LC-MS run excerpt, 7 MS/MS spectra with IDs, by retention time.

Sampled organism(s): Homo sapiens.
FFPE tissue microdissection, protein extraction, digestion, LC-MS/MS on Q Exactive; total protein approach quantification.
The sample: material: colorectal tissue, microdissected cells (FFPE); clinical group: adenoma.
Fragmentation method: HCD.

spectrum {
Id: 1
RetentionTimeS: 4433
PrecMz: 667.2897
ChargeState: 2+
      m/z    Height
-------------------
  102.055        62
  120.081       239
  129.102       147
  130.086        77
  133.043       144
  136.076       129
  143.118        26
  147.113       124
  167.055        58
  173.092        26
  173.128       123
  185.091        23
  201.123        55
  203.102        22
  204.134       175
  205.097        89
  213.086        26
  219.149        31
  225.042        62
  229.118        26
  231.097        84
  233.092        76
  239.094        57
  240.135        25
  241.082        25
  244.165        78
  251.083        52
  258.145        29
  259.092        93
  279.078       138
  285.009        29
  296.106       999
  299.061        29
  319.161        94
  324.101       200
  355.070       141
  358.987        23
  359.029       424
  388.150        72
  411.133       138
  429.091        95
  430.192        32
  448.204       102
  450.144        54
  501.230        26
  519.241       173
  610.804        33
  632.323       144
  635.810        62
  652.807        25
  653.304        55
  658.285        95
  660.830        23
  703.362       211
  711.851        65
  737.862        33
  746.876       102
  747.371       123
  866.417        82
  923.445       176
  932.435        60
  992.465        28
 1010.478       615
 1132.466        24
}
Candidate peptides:
1) C(cam)YSGYALAEDGK | firm, 99%
Theoretical neutral mass: 1332.5656 Da; Error: -0.6 ppm; Bonds covered: 10 of 11
Assignments: a2 (296.11); y10 (1010.48); y7 (703.36); b2 (324.10); y9 (923.45); y2 (204.13); y5 (519.24); y1-H2O (129.10); y6 (632.32); a1 (133.04); b3 (411.13); imm. Y (136.08); y1 (147.11); y4 (448.20); precursor-H2O 2+ (658.29); y3 (319.16); y8 (866.42); y1-NH3 (130.09); imm. E (102.06); b4-H2O (450.14); y4-H2O (430.19); y10-H2O (992.47); y5-H2O (501.23)

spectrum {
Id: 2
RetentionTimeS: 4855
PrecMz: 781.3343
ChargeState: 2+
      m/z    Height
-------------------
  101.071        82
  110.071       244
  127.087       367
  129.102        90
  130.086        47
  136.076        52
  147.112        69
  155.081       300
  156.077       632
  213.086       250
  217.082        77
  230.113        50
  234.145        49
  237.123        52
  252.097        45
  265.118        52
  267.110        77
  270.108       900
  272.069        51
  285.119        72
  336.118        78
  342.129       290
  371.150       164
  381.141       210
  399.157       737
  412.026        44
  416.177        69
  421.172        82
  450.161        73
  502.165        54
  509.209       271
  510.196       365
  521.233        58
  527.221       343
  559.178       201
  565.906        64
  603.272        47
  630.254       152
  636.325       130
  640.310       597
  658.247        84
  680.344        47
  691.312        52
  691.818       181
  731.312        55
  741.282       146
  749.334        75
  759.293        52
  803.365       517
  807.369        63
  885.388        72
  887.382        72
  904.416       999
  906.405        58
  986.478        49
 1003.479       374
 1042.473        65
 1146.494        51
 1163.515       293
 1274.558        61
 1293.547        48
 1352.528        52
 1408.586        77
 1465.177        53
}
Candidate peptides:
1) GPDEC(cam)VTYIQNEH | firm, 99%
Theoretical neutral mass: 1560.6515 Da; Error: +1.6 ppm; Bonds covered: 11 of 12
Assignments: y7 (904.42); b3 (270.11); b4 (399.16); y1 (156.08); y5 (640.31); y6 (803.37); y8 (1003.48); a2 (127.09); y4-NH3 (510.20); y4 (527.22); b2 (155.08); b10 (1163.52); int PDE (342.13); y4-H2O (509.21); int PD (213.09); imm. H (110.07); b4-H2O (381.14); b5 (559.18); a6 (630.25); b7-H2O (741.28); b6 (658.25); imm. Q (101.07); y2-H2O (267.11); y7-NH3 (887.38); y2 (285.12); y10-H2O (1274.56); imm. Y (136.08); b7 (759.29); int TY-CO (237.12); int TY (265.12); b10-NH3 (1146.49); b3-H2O (252.10)

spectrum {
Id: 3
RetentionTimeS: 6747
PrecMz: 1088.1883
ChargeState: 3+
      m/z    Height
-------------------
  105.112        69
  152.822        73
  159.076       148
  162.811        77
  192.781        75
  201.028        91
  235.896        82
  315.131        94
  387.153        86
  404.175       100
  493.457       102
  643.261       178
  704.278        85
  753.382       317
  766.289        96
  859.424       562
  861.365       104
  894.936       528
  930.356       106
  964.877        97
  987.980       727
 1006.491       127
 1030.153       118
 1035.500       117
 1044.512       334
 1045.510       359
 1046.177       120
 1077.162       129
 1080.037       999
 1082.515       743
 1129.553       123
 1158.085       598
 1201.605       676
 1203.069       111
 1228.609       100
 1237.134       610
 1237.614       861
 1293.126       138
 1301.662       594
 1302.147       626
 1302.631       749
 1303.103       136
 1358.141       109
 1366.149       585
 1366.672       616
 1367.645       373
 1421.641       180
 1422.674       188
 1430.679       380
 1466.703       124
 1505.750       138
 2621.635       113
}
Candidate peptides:
1) TGSSAQEEASGVALGEAPDHSYESLRVTSAQK | good, 90%
Theoretical neutral mass: 3261.5386 Da; Error: +1.4 ppm; Bonds covered: 14 of 31
Assignments: y20 2+ (1080.04); precursor-NH3 3+ (1082.52); y18 2+ (987.98); y23 2+ (1201.61); y24 2+ (1237.13); y22 2+ (1158.09); y25 2+ (1301.66); y26 2+ (1366.15); y15 2+ (859.42); y16 2+ (894.94); y19 2+ (1044.51); y13 2+ (753.38); b7-H2O (643.26); b2 (159.08); y25-NH3 2+ (1293.13); y13 (1505.75); y21 2+ (1129.55); y19-H2O 2+ (1035.50); b9 (861.37); b5 (404.18); y24-NH3 2+ (1228.61); b4-H2O (315.13)

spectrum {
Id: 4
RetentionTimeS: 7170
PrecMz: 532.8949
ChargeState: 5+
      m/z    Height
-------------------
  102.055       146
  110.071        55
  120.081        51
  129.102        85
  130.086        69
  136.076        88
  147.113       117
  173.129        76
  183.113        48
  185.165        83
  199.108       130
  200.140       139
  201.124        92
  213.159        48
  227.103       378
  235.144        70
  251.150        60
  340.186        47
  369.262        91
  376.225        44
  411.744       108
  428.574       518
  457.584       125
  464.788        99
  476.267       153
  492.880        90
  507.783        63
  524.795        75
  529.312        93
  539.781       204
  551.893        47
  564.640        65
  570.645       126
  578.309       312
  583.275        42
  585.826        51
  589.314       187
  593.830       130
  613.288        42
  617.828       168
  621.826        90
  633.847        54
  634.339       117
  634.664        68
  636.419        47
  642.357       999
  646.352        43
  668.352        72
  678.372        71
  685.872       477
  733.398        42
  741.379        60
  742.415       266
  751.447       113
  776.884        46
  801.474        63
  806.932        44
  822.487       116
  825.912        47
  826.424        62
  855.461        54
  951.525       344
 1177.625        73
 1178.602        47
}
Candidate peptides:
1) VLRPGLDAEPELSPEEQRVLERK | firm, 99%
Theoretical neutral mass: 2659.4293 Da; Error: +3.3 ppm; Bonds covered: 14 of 22
Assignments: y10 2+ (642.36); y10 3+ (428.57); y11 2+ (685.87); int EP (227.10); b9 (951.53); y12 2+ (742.42); b11 2+ (589.31); b9 2+ (476.27); imm. E (102.06); y9 2+ (593.83); int EP-CO (199.11); y14 3+ (570.65); y11 3+ (457.58); y1 (147.11); b8 (822.49); b7 (751.45); b8 2+ (411.74); y7 2+ (464.79); y8 2+ (529.31); int LS (201.12); b3 (369.26); y1-H2O (129.10); a2 (185.17); int LS-CO (173.13); b10 2+ (524.80); b11 (1177.63); y1-NH3 (130.09); y10-NH3 2+ (633.85); y14 2+ (855.46); int LS-H2O (183.11); b2 (213.16); int PEL (340.19); b6 (636.42); b7 2+ (376.23); y13 2+ (806.93); int PGLDAE (583.28)

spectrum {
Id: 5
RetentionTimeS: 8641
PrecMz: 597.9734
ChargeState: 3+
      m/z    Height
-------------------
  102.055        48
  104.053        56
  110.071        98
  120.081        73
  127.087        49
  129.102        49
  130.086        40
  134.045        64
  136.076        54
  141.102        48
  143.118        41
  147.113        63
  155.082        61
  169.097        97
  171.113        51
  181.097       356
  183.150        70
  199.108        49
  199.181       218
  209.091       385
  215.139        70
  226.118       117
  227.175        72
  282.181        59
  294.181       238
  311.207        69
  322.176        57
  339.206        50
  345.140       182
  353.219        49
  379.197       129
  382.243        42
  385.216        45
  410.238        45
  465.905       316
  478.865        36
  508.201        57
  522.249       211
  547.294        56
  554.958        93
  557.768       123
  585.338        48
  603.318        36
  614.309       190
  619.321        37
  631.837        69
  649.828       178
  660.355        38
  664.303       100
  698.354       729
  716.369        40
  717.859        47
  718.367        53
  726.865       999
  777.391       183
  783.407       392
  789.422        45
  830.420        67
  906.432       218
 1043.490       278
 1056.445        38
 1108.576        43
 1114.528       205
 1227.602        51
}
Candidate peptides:
1) EPLGPALAHELRYPGGD | firm, 99%
Theoretical neutral mass: 1790.8951 Da; Error: +1.8 ppm; Bonds covered: 14 of 16
Assignments: y14 2+ (726.87); y13 2+ (698.35); y15 2+ (783.41); b2-H2O (209.09); y9 (1043.49); y8 (906.43); y9 2+ (522.25); y10 (1114.53); y11 2+ (614.31); y7 (777.39); y4 (345.14); y12 2+ (649.83); b4-H2O (379.20); y10 2+ (557.77); int GPA (226.12); y6 (664.30); imm. H (110.07); int PA (169.10); y16 3+ (554.96); y1 (134.05); int GP (155.08); int PAL (282.18); y5 (508.20); b3-H2O (322.18); imm. Y (136.08); y14-H2O 2+ M+1 (718.37); int LG (171.11); y11 (1227.60); int PALA (353.22); int GP-CO (127.09); a2 (199.11); int PA-CO (141.10); a1 (102.06); y14-H2O 2+ (717.86); int LG-CO (143.12); int PALAHE (619.32)

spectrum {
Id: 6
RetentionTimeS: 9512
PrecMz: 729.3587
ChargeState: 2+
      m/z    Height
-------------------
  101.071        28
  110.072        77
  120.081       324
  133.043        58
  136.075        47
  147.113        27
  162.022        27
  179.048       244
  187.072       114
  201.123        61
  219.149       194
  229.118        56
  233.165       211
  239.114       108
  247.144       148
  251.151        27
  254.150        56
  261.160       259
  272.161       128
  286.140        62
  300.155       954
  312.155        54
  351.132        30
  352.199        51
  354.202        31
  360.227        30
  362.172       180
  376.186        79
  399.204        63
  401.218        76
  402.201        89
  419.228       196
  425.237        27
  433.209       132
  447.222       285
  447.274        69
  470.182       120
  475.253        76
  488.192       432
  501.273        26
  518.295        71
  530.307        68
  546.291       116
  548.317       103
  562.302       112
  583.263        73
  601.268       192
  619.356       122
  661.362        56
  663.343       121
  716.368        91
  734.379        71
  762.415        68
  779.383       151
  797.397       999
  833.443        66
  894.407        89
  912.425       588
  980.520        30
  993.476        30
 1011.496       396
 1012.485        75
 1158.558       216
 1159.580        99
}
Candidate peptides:
1) ADIFVDPVLHTAC(cam) | firm, 99%
Theoretical neutral mass: 1456.7021 Da; Error: +0.5 ppm; Bonds covered: 9 of 12
Assignments: y7 (797.40); b3 (300.16); y8 (912.43); y4 (488.19); y9 (1011.50); imm. F (120.08); b4 (447.22); int IF (261.16); y1 (179.05); y10 (1158.56); int IF-CO (233.17); a4 (419.23); int FV-CO (219.15); y5 (601.27); int FVD (362.17); y7-H2O (779.38); int FV (247.14); a3 (272.16); int PVLHTA (619.36); y4-H2O (470.18); b5 (546.29); b2 (187.07); int HT (239.11); int PVLHT (548.32); y8-H2O (894.41); int DIF (376.19); imm. H (110.07); int DIFV (475.25); y5-H2O (583.26); a5 (518.30); int PVLH (447.27); y7 2+ (399.20); int DI-CO (201.12); imm. C(cam) (133.04); int DI (229.12); int VDP (312.16); int LHT (352.20); int IFV (360.23); y3 (351.13); y9-H2O (993.48); int LH (251.15); int DPVL (425.24)

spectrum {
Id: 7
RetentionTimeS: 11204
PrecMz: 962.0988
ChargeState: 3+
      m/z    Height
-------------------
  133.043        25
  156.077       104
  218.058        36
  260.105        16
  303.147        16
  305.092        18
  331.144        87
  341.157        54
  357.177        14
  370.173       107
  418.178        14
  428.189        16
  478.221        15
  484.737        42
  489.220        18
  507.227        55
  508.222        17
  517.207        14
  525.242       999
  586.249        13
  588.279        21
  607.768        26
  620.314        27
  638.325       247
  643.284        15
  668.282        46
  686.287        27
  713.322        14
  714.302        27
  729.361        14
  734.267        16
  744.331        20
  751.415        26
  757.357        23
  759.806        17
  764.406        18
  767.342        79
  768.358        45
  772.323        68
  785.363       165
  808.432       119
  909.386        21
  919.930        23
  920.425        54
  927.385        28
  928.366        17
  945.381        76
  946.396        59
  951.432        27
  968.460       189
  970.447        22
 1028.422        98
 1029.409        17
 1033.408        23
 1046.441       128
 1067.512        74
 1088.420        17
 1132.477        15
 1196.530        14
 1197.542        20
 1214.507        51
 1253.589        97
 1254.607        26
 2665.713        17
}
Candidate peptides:
1) C(cam)GPGGGSLVC(cam)TPASC(cam)GLGEVC(cam)GLLPSGQH | firm, 99%
Theoretical neutral mass: 2883.2772 Da; Error: -0.9 ppm; Bonds covered: 14 of 28
Assignments: y5 (525.24); y6 (638.33); y9 (968.46); b9 (785.36); b11 (1046.44); y8 (808.43); int PSGQ (370.17); y1 (156.08); b11-H2O (1028.42); y12 (1253.59); int C(cam)GL (331.14); b9-H2O (767.34); b10 (945.38); y5-H2O (507.23); y3 (341.16); b8-H2O (668.28); y9 2+ (484.74); b2 (218.06); b10-H2O (927.39); y6-H2O (620.31); b8 (686.29); y9-NH3 (951.43); y7 (751.42); a1 (133.04); y18 2+ (919.93); y19 2+ (970.45); b13-H2O M+1 (1197.54); int SC(cam)G (305.09); y5-NH3 (508.22); int VC(cam) (260.11); y4 (428.19); int TPAS (357.18); b13-H2O (1196.53); int SC(cam)GL (418.18)